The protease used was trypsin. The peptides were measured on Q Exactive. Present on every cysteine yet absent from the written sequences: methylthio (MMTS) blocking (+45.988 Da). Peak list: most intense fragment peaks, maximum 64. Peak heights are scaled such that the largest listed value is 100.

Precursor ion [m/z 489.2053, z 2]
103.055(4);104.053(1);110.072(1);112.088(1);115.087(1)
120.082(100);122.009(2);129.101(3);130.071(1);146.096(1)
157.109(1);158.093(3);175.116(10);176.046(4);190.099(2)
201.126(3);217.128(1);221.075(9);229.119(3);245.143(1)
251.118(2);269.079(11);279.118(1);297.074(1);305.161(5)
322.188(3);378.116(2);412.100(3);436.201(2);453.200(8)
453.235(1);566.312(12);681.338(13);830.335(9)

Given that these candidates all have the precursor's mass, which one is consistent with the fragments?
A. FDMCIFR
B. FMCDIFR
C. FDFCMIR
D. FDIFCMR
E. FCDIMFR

Candidate E, FCDIMFR. Matched ions (b and y): 3 for A, 4 for B, 2 for C, 2 for D and 8 for E.

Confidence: 99%
Fragment ions: imm. M at 104.053 | imm. R-17 at 112.088 | imm. F at 120.082 | y1-18 at 157.109 | y1-17 at 158.093 | y1 at 175.116 | internal DI-28 at 201.126 | internal DI at 229.119 | a2 at 269.079 | internal MF at 279.118 | b2 at 297.074 | y2-17 at 305.161 | y2 at 322.188 | internal CDI at 378.116 | b3 at 412.100 | y3-17 at 436.201 | y3 at 453.235 | y4 at 566.312 | y5 at 681.338 | y6 at 830.335